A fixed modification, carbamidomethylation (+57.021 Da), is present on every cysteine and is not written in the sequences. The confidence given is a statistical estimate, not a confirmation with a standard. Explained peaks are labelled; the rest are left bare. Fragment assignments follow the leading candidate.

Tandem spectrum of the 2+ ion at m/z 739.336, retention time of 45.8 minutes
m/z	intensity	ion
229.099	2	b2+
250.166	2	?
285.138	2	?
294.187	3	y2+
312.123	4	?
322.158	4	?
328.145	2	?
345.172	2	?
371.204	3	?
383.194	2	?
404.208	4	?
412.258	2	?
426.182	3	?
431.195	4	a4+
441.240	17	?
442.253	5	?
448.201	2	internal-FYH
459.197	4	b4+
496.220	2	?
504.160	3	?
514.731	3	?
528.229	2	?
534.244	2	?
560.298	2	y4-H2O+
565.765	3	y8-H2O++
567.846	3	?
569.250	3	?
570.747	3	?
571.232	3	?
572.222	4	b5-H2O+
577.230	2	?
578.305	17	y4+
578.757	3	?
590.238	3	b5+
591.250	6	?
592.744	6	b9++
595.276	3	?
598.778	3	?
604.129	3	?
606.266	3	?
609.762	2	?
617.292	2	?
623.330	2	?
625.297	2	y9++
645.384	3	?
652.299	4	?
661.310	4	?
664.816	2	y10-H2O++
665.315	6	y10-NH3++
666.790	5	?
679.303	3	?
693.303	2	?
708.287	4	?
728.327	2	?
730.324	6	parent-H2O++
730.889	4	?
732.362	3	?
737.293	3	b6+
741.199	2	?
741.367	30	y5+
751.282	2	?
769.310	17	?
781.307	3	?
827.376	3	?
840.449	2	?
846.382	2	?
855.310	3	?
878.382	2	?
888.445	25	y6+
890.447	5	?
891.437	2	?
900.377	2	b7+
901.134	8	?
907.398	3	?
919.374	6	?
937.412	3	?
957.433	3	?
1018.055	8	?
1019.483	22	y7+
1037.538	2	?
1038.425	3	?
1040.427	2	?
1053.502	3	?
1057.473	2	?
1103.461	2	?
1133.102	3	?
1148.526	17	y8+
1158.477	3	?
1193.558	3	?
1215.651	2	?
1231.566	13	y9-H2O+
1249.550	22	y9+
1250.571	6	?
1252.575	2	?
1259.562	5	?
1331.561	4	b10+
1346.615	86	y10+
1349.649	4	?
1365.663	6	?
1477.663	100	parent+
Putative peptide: MPTEMFYHFFK [0.99]
Modifications: none | Calculated monoisotopic mass: 1476.6570 Da | Explained intensity: 60% | Cleavages seen: 9 of 10 | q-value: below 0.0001 | Protein match: Histidine biosynthesis bifunctional protein HisB (hisB, A0A1M5SSA1) | Residues: 314-324 | Protein's organism: Flavobacterium johnsoniae

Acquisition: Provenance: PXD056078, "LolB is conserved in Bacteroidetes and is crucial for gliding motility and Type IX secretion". Species: Flavobacterium johnsoniae. Proteins were digested with trypsin. Acquisition was done on timsTOF Pro.